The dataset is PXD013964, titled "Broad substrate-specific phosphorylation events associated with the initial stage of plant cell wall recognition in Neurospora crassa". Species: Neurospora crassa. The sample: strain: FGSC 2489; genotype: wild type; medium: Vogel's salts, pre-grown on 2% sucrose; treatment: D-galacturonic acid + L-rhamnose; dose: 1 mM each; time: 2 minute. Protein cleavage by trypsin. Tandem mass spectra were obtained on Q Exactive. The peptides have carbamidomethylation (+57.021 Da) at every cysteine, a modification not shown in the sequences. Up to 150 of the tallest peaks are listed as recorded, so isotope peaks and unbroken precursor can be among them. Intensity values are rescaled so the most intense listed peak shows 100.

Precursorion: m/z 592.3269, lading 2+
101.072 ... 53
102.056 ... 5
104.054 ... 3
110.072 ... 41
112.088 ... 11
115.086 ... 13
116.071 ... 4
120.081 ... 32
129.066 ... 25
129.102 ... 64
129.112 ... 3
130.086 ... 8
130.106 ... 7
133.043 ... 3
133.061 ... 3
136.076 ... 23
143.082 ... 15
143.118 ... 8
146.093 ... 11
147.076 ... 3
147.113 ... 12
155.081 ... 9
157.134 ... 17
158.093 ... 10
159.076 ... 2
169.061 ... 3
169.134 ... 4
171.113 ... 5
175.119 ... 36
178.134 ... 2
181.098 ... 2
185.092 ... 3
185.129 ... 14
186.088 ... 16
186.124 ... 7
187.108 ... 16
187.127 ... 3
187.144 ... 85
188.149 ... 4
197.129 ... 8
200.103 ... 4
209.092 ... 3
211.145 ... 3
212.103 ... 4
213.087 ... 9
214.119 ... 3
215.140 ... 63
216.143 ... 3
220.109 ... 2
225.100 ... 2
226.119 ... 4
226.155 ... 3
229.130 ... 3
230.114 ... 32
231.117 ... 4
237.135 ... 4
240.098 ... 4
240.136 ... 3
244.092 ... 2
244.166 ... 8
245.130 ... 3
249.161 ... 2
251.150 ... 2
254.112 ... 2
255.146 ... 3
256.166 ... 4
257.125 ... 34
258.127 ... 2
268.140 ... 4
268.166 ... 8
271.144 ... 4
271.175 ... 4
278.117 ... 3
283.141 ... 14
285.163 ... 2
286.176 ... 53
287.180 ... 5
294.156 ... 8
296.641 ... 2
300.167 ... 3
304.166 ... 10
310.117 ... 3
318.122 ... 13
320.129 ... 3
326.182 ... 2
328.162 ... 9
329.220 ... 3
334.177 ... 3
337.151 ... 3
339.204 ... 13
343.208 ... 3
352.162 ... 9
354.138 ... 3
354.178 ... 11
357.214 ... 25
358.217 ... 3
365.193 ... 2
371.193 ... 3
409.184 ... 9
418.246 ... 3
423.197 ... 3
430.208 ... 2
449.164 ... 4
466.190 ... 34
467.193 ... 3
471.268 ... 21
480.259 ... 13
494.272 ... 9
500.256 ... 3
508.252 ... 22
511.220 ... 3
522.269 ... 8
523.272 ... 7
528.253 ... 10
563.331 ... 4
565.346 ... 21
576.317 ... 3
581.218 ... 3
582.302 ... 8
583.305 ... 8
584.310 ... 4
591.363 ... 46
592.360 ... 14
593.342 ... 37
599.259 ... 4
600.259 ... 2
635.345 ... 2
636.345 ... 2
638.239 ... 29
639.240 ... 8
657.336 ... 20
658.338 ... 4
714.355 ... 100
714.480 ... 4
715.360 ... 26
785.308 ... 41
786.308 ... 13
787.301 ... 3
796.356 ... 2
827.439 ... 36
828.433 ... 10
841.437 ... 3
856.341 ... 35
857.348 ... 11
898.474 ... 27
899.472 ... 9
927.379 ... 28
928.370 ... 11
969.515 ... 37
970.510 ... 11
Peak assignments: y2 +PA at 187.11, y3 +R at 343.21, y5 +GA at 471.27, y7 +GE at 657.34, y8 +G at 714.36, y9 +I at 827.44, y10 +A at 898.47, y11 +A at 969.52, b2 +TL at 215.14, b3 +A at 286.18, b4 +A at 357.21, b10 at 841.44, y3-NH3 at 326.18, y6-H2O at 582.30, b2-H2O at 197.13, b3-H2O at 268.17, b4-H2O at 339.20, a2 at 187.14, a4 at 329.22, int GGE at 244.09, int LAA at 256.17, immonium E at 102.06, immonium R-NH3 at 112.09, immonium R at 129.11, a2 M+1 at 188.15, b2 M+1 at 216.14, b3 M+1 at 287.18, b4 M+1 at 358.22, y7 M+1 at 658.34, y8 M+1 at 715.36, y10 M+1 at 899.47, y11 M+1 at 970.51
Candidate peptides:
* TLAAIGGEGARPA: 99%
Mods: none | Theoretical neutral mass: 1182.6357 Da | Error: +3.0 ppm | Intensity explained: 34% | From protein: Mitochondrial import receptor subunit tom22 (tom22, Q07335) | Location: 141-153 | Taxon: Neurospora crassa | Neutral mass: 1182.639 Da | Residues whose order the peaks leave open: T1-L2, G7-E8, G9-A10, P12-A13